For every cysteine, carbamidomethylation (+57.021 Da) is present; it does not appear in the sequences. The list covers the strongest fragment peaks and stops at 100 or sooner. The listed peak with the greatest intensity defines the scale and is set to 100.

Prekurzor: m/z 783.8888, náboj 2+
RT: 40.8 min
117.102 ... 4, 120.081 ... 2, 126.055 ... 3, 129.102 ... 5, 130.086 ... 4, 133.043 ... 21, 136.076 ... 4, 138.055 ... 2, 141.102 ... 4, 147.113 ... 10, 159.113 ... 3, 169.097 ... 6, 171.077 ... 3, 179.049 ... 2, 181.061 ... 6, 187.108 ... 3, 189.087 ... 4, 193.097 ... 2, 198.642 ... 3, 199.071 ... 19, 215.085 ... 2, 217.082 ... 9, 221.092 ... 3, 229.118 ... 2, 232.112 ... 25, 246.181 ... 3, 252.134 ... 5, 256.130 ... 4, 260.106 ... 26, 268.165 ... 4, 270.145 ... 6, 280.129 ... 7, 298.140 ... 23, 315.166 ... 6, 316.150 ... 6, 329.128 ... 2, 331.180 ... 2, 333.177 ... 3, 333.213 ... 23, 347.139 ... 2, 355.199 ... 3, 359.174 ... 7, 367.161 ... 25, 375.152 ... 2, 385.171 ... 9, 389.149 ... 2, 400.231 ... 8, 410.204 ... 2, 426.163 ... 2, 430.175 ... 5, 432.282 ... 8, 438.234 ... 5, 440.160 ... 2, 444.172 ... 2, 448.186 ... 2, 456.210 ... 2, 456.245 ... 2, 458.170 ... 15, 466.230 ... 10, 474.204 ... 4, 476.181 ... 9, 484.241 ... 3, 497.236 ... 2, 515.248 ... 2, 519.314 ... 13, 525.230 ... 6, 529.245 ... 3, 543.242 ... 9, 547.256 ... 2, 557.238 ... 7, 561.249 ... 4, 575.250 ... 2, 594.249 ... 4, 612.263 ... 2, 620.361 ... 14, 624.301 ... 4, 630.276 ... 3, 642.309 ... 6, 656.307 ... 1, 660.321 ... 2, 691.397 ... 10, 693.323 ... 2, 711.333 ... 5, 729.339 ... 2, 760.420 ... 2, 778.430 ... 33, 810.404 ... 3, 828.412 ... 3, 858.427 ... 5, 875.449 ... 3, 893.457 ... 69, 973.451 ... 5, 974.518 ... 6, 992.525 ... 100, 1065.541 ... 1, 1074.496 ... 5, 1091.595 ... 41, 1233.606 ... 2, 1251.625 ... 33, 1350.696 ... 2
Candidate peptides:
1. ESVCVVDSATSVSVK, probability 0.99
Precursor error: +1.5 ppm
Share of listed intensity explained: 71%
Bond coverage: 13 of 14
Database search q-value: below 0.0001
From protein: RRM domain-containing protein (A0A5K4F3L3)
Location: 168-182
Protein's organism: Schistosoma mansoni
Order taken from the database: E1-S2
Peak identities: {"129.10": "y1-H2O", "130.09": "y1-NH3", "133.04": "immonium C(cam)", "147.11": "y1", "159.11": "internal SV-CO", "169.10": "internal SV-H2O", "187.11": "internal SV", "189.09": "a2", "199.07": "b2-H2O", "217.08": "b2", "232.11": "internal VC-CO", "246.18": "y2", "260.11": "internal VC", "298.14": "b3-H2O", "316.15": "b3", "329.13": "internal SVC-H2O", "333.21": "y3", "347.14": "internal SVC", "359.17": "internal VCV", "375.15": "internal DSAT", "432.28": "y4", "448.19": "a4", "458.17": "b4-H2O", "474.20": "internal CVVD", "476.18": "b4", "519.31": "y5", "547.26": "a5", "557.24": "b5-H2O", "575.25": "b5", "620.36": "y6", "656.31": "b6-H2O", "691.40": "y7", "760.42": "y8-H2O", "778.43": "y8", "875.45": "y9-H2O", "893.46": "y9", "974.52": "y10-H2O", "992.53": "y10", "1091.60": "y11", "1233.61": "y12-H2O", "1251.63": "y12", "1350.70": "y13"}

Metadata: Biological source: Schistosoma mansoni. Experimental condition: material: esophageal fragment; time: adult, 45 days after mouse infection. Proteins were subjected to digestion with trypsin.